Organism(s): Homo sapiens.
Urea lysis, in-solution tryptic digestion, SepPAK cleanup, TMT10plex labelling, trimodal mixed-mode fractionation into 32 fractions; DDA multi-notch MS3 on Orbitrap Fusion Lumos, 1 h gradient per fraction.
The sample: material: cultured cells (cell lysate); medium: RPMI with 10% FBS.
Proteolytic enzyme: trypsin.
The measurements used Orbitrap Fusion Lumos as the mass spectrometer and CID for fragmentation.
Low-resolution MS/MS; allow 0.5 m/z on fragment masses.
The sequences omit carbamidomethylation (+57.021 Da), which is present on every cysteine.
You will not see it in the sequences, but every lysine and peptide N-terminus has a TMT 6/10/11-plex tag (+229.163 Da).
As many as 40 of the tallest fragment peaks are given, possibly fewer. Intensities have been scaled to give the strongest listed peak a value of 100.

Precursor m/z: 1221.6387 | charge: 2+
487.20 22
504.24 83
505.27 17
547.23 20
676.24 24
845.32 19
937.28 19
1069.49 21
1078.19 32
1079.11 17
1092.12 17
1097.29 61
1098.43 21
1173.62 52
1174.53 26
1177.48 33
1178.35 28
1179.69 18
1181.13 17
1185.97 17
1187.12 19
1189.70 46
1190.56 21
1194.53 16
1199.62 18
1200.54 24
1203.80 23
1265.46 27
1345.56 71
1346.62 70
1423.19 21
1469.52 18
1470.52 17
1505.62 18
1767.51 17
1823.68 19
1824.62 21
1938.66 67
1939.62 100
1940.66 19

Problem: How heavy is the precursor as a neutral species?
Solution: The value is 2441.263 Da, the product of (m/z − 1.00728) and 2.

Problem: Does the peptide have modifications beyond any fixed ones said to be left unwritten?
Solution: No reportable modification.

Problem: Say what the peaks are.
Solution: y2 +QK 504.24; y5 +LLD 845.32; y8 +GFQ 1177.48; y10 +PA 1345.56; y11 +C 1505.62; b3 +IGF 547.23; b4 +E 676.24; b6 +CT 937.28; b7 +C 1097.29; b9 +PA 1265.46; b11 +GF 1469.52; b14 +QLL 1823.68; b15 +D 1938.66; y2-NH3 487.20; y2 13C 505.27; b7 13C 1098.43; y8 13C 1178.35; y10 13C 1346.62; b11 13C 1470.52; b14 13C 1824.62

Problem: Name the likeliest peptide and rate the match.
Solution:
- IGFECTCPAGFQLLDQK 99%